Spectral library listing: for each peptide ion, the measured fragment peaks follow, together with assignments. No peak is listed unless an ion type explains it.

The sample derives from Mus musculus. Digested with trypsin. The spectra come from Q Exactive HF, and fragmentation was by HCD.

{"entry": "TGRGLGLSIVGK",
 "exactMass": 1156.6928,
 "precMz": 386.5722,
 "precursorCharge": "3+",
 "peaks": [[129.102, 82, "y1-H2O"], [130.086, 66, "y1-NH3"], [141.066, 16, "b2-H2O"], [147.113, 100, "y1"], [152.107, 3, "y3 2+"], [186.125, 7, "y2-H2O"], [204.134, 34, "y2"], [262.650, 3, "b6-H2O 2+"], [303.202, 32, "y3"], [315.178, 3, "b3"], [416.290, 7, "y4"], [503.318, 21, "y5"], [542.306, 32, "b6"], [627.396, 8, "a7"], [655.381, 12, "b7"], [724.410, 3, "b8-H2O"], [742.413, 5, "b8"]]}
Assignment confidence: 0.99